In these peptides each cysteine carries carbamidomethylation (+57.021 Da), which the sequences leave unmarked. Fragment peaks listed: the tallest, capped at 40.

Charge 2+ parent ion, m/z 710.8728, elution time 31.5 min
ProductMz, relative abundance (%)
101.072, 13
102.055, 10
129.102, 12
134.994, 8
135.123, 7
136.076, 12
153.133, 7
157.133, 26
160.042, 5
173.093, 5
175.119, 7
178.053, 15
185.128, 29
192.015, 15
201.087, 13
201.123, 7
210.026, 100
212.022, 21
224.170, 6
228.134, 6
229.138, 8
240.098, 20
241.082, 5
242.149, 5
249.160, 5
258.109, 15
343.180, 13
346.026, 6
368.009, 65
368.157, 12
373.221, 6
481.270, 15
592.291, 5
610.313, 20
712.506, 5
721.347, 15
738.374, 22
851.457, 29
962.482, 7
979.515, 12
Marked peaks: 153.133 is y1, 224.170 is y2, 481.270 is y4, 610.313 is y5, 738.374 is y6, 851.457 is y7, 979.515 is y8, 185.128 is b2, 135.123 is y1-18, 721.347 is y6-17, 962.482 is y8-17, 157.133 is a2, 101.072 is immonium Q, 102.055 is immonium E
Interpretation: LAEQQLQEEQAK[+6.0201] [99%]
Modified residues: a heavy SILAC label on K12 | Theoretical neutral mass: 1419.7301 Da | Precursor mass error: +0.7 ppm | Share of listed intensity explained: 35% | Bond coverage: 8 of 11 | Source protein: Inner centromere protein (Incenp, Q9WU62) | Organism: Mus musculus | Measured neutral mass: 1419.731 Da | Residues whose order the peaks leave open: L1-A2, E3-Q4, E9-Q10

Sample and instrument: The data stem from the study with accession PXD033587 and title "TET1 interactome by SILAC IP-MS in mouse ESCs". The sample under study is from Mus musculus. The sample: material: embryonic stem cells; silac mix: Tet1 FLAG IP (light) vs empty vector IP (heavy). Enzyme: trypsin. How were the spectra acquired? On LTQ Orbitrap Velos, using HCD.